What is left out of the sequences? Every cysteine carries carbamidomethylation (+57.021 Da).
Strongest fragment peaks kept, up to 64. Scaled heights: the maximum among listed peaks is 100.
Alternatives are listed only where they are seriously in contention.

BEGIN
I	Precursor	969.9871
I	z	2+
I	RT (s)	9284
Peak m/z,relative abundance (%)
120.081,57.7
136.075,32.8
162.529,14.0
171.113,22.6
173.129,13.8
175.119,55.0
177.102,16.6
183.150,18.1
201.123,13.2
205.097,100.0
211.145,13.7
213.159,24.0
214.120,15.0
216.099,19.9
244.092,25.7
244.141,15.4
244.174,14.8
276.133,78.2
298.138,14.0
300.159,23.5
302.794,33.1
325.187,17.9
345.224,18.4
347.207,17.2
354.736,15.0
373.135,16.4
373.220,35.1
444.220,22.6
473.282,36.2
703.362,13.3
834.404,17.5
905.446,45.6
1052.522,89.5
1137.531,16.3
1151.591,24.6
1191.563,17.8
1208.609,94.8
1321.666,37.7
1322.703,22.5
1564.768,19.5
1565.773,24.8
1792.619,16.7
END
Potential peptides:
- FGAVNELGVFAMTEQGLR [0.99]
PTMs: none; Chemical formula: C86H135N23O26S; Monoisotopic mass: 1937.9669 Da; Error: -3.8 ppm; Cleavages seen: 12 of 17; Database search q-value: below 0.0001; From protein: DNA repair protein RadA (radA, B4EWX4); Order taken from the database: F1-G2, N5-L7, T13-E14, G16-L17
Annotated peaks: y1 at 175.119, y3 at 345.224, y4 at 473.282, y6 at 703.362, y7 at 834.404, y8 at 905.446, y9 at 1052.522, y10 at 1151.591, y11 at 1208.609, y14 at 1564.768, b2 at 205.097, b3 at 276.133, y11-NH3 at 1191.563, a2 at 177.102, internal AV at 171.113, internal VN at 214.120, internal NE-CO at 216.099, internal NE at 244.092, imm F at 120.081, y14 isotope at 1565.773

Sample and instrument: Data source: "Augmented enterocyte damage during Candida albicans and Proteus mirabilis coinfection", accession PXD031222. Organisms in this study: Candida albicans and Proteus mirabilis HI4320. Experimental condition: strain: HI4320; medium: KBM cell culture medium; treatment: none (unconditioned medium); time: 5 h. Cleavage enzyme: trypsin. The spectra were recorded on Q Exactive HF.